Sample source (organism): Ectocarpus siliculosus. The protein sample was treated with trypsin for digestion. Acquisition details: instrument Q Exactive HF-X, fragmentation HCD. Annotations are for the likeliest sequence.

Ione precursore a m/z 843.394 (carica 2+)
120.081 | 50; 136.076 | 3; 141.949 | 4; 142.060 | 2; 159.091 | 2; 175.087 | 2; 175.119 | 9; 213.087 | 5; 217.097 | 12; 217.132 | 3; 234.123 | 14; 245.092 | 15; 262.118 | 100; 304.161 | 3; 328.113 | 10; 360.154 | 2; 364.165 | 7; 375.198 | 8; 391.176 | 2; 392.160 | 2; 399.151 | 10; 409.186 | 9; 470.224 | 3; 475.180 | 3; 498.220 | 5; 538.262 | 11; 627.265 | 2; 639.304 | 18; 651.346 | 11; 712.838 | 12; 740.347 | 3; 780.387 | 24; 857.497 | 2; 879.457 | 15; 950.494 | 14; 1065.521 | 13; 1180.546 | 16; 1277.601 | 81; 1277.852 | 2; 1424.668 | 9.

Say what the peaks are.
175.119 y1, 304.161 y2, 375.198 y3, 538.262 y4, 651.346 y5, 780.387 y6, 879.457 y7, 950.494 y8, 1065.521 y9, 1180.546 y10, 1277.601 y11, 639.304 y11++, 1424.668 y12, 712.838 y12++, 262.118 b2, 409.186 b3, 245.092 b2-NH3, 391.176 b3-H2O, 392.160 b3-NH3, 234.123 a2, 213.087 int. PD, 328.113 int. PDD, 360.154 int. FPD, 399.151 int. PDDA, 475.180 int. FPDD, 498.220 int. PDDAV, 627.265 int. PDDAVE, 120.081 immonium F, 136.076 immonium Y

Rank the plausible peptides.
FNFPDDAVELYAER (confidence 99%)